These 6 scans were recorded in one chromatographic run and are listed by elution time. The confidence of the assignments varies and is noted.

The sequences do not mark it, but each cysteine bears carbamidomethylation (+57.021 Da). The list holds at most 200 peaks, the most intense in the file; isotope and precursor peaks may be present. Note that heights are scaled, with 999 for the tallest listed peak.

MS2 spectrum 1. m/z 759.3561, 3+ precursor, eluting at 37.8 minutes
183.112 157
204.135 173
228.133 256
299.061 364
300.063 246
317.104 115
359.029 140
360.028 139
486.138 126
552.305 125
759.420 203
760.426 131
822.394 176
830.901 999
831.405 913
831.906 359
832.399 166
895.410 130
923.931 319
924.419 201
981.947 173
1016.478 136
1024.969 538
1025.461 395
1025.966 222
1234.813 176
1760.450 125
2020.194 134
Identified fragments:
204.14  y2 +GK
830.90  y16(2+)
895.41  y17(2+) +E
923.93  y18(2+) +G
1024.97  y20(2+) +SD
228.13  b2 +IN
822.39  y16-NH3(2+)
831.41  y16(2+) M+1
831.91  y16(2+) M+2
1025.46  y20(2+) M+1
1025.97  y20(2+) M+2
Suggested sequence: INSDGEPEEGAASKIEKSDDGK
P(correct): 0.60

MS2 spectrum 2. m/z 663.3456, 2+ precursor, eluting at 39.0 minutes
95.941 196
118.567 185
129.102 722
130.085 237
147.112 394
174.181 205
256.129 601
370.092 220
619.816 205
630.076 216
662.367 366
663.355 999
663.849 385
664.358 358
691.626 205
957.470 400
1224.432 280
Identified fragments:
147.11  y1 +K
957.47  y8
256.13  b3 +SPA
129.10  y1-H2O
130.09  y1-NH3
Suggested sequence: SPALNKGYNSFK
P(correct): 0.90
Chemical formula: C60H92N16O18 | Monoisotopic mass: 1324.6776 Da | Mass error: -0.7 ppm | Backbone bonds with an ion: 3 of 11 | From protein: Small ribosomal subunit protein uS12 (rpsL, A0ABM5M3Y7) | Organism: Bacillus atrophaeus

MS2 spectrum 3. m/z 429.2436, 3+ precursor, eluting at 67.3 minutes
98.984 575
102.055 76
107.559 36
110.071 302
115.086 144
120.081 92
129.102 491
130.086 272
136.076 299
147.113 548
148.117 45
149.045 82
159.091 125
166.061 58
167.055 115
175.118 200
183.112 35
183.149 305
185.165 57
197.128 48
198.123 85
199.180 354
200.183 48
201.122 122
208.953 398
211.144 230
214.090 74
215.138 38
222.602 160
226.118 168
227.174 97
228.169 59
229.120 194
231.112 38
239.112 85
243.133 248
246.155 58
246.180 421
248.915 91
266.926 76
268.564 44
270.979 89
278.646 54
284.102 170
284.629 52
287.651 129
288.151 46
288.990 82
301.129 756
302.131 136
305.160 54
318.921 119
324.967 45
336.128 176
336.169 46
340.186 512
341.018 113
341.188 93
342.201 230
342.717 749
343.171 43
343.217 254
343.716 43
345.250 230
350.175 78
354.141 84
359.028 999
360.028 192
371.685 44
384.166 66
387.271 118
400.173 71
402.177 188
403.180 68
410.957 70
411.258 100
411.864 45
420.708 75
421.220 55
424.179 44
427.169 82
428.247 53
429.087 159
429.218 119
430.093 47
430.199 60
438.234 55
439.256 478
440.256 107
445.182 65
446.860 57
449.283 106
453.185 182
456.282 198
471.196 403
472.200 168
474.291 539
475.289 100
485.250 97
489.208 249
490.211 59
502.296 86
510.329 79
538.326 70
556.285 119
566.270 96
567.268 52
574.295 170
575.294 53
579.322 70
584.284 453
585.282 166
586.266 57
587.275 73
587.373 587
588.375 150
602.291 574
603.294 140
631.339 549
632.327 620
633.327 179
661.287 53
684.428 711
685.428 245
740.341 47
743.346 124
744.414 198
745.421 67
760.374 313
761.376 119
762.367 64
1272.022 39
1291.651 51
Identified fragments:
147.11  y1 +K
246.18  y2 +V
345.25  y3 +V
474.29  y4 +E
587.37  y5 +L
684.43  y6 +P
342.72  y6(2+)
301.13  b2 +YH
402.18  b3 +T
489.21  b4 +S
602.29  b5 +L
350.18  b6(2+) +P
129.10  y1-H2O
130.09  y1-NH3
228.17  y2-H2O
456.28  y4-H2O
384.17  b3-H2O
471.20  b4-H2O
584.28  b5-H2O
574.30  a5
340.19  internal PLE
342.20  internal LEV
411.26  internal SLPL
439.26  internal PLEV
538.33  internal PLEVV
102.06  immonium E
110.07  immonium H
136.08  immonium Y
148.12  y1 M+1
302.13  b2 M+1
341.19  internal PLE M+1
343.22  y6(2+) M+1
343.72  y6(2+) M+2
403.18  b3 M+1
440.26  internal PLEV M+1
472.20  b4-H2O M+1
490.21  b4 M+1
575.29  a5 M+1
585.28  b5-H2O M+1
588.38  y5 M+1
603.29  b5 M+1
685.43  y6 M+1
Suggested sequence: YHTSLPLEVVK
P(correct): 0.99
Chemical formula: C60H96N14O17 | Monoisotopic mass: 1284.7078 Da | Mass error: +0.9 ppm | Backbone bonds with an ion: 9 of 10 | From protein: Phosphatase (BATR1942_03195, A0ABN3Z705) | Organism: Bacillus atrophaeus

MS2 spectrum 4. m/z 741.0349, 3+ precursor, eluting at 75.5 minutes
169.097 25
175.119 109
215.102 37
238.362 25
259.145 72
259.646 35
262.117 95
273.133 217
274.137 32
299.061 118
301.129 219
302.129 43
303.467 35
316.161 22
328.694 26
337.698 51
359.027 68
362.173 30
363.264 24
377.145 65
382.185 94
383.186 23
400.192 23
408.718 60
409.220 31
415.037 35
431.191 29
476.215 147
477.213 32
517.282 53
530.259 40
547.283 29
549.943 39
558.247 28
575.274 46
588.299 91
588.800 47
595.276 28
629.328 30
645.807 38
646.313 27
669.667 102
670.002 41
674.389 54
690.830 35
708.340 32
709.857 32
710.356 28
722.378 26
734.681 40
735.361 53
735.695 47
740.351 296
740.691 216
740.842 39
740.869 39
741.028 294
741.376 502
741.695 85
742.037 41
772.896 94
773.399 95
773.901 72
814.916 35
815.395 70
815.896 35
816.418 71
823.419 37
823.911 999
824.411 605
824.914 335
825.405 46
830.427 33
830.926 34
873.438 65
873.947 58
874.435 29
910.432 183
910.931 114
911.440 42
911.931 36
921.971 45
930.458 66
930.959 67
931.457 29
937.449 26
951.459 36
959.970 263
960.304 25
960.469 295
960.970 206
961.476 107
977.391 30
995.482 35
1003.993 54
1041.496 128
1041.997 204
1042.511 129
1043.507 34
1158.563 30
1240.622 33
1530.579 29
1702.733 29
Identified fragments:
175.12  y1 +R
674.39  y5
337.70  y5(2+)
588.30  y10(2+)
645.81  y11(2+) +D
709.86  y12(2+) +K
823.91  y14(2+) +PM
873.44  y15(2+) +V
930.46  y16(2+) +N
1003.99  y17(2+) +F
669.67  y17(3+)
215.10  b2 +VD
362.17  b3 +F
476.22  b4 +N
575.27  b5 +V
328.69  y5-H2O(2+)
1158.56  y10-NH3
814.92  y14-H2O(2+)
815.40  y14-NH3(2+)
995.48  y17-NH3(2+)
558.25  b5-NH3
708.34  b13-NH3(2+)
547.28  a5
735.36  p-NH3(3+)
741.03  p(3+)
262.12  internal FN
377.15  internal DFN
588.80  y10(2+) M+1
646.31  y11(2+) M+1
670.00  y17(3+) M+1
710.36  y12(2+) M+1
735.70  p-NH3(3+) M+1
815.90  y14-NH3(2+) M+1
824.41  y14(2+) M+1
824.91  y14(2+) M+2
930.96  y16(2+) M+1
931.46  y16(2+) M+2
Suggested sequence: VDFNVPMKDGEVTDETRIR
P(correct): 0.99
Chemical formula: C94H153N27O33S | Monoisotopic mass: 2220.0845 Da | Mass error: -0.7 ppm | Backbone bonds with an ion: 9 of 18 | From protein: Phosphoglycerate kinase (pgk, A0ABM5M189) | Organism: Bacillus atrophaeus

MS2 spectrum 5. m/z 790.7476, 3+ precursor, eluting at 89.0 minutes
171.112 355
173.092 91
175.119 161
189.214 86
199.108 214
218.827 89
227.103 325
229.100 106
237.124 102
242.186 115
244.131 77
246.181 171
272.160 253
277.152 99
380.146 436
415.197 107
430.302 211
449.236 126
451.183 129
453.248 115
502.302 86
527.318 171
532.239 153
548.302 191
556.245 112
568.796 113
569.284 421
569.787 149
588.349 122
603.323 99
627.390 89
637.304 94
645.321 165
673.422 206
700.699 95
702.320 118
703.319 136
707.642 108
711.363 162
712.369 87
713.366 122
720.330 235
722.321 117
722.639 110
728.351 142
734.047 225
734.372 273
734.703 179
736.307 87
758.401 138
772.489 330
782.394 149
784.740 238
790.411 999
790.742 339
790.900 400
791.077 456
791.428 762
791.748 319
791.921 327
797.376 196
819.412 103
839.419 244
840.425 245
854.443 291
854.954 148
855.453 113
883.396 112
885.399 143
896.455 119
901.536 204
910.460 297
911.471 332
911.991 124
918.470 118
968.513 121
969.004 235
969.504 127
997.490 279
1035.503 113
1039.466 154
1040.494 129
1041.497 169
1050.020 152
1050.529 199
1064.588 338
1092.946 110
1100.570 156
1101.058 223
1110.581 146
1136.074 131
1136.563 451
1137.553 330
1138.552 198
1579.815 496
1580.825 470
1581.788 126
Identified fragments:
246.18  y2 +VK
430.30  y4 +AL
673.42  y6 +KD
772.49  y7 +V
901.54  y8 +E
1064.59  y9 +Y
1579.82  y14
854.44  y15(2+) +K
968.51  y17(2+) +DL
1050.02  y18(2+) +Y
1100.57  y19(2+) +T
734.05  y19(3+)
1136.07  y20(2+) +A
171.11  b2 +VA
272.16  b3 +T
527.32  y5-H2O
603.32  y11-NH3(2+)
532.24  b5-H2O
645.32  b6-H2O
997.49  b18-H2O(2+)
784.74  p-H2O(3+)
790.74  p(3+)
380.15  internal TYD
451.18  internal ATYD
791.08  p(3+) M+1
1050.53  y18(2+) M+1
1580.83  y14 M+1
Suggested sequence: VATYDLKPEMSAYEVKDALVK
P(correct): 0.99
Chemical formula: C107H172N24O34S | Monoisotopic mass: 2369.2188 Da | Mass error: +0.9 ppm | Backbone bonds with an ion: 12 of 20 | From protein: 2,3-bisphosphoglycerate-independent phosphoglycerate mutase (gpmI, A0ABN3ZDW6) | Organism: Bacillus atrophaeus
Probable second peptide in the scan: SPMVGTFYSSSSPEAGAYVSAGSK/3 at m/z 789.70, with b4 415.20, y5 449.24, y6 548.30, y7 711.36, y9 839.42, b8 883.40, y10 910.46, y12 1136.56

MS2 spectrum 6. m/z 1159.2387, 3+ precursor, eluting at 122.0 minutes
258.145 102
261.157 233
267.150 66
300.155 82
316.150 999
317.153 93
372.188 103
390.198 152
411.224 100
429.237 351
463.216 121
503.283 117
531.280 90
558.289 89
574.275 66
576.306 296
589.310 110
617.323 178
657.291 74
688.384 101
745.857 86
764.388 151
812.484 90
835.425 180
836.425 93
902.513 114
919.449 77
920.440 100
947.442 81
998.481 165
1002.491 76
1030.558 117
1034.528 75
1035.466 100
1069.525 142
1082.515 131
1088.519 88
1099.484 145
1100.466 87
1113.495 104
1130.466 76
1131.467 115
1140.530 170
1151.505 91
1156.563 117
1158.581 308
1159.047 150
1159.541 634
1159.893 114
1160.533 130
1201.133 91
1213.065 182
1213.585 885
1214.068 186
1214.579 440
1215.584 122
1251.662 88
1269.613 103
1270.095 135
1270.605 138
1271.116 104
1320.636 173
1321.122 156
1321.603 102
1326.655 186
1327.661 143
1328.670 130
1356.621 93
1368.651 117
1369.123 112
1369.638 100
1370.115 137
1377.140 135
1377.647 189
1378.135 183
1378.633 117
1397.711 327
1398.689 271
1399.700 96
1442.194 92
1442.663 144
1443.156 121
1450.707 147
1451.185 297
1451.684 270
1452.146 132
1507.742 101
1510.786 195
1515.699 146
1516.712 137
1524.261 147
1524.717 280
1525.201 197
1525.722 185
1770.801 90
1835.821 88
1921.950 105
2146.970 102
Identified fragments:
261.16  y3 +GGK
390.20  y4 +E
503.28  y5 +I
617.32  y6 +N
764.39  y7 +F
835.43  y8 +A
998.48  y9 +Y
1069.53  y10 +A
1156.56  y11 +S
1213.59  y12 +G
1326.66  y13 +I
1397.71  y14 +A
1510.79  y15 +L
1213.07  y23(2+)
1269.61  y24(2+) +L
1377.14  y26(2+) +NT
1450.71  y27(2+) +F
316.15  b3 +SDI
429.24  b4 +L
576.31  b5 +F
1442.66  b12
1356.62  b25(2+)
372.19  y4-H2O
300.16  y6-H2O(2+)
1368.65  y26-NH3(2+)
1442.19  y27-NH3(2+)
1515.70  y28-NH3(2+)
411.22  b4-H2O
558.29  b5-H2O
920.44  b8-H2O
1034.53  b9-NH3
258.15  internal IGS
317.15  b3 M+1
836.43  y8 M+1
1214.58  y12 M+1
1215.58  y12 M+2
1327.66  y13 M+1
1328.67  y13 M+2
1377.65  y26(2+) M+1
Suggested sequence: SDILFFNTLFDENASNHLAIGSAYAFNIEGGK
P(correct): 0.90
Chemical formula: C158H231N39O50 | Monoisotopic mass: 3474.6732 Da | Mass error: +6.1 ppm | Backbone bonds with an ion: 20 of 31 | From protein: Aminopeptidase (BATR1942_04990, A0ABM5LW09) | Organism: Bacillus atrophaeus

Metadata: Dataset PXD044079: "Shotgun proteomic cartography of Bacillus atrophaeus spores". This sample is of Bacillus atrophaeus ATCC 9372 origin. Enzyme used for proteolysis: trypsin. Instrument: Q Exactive HF.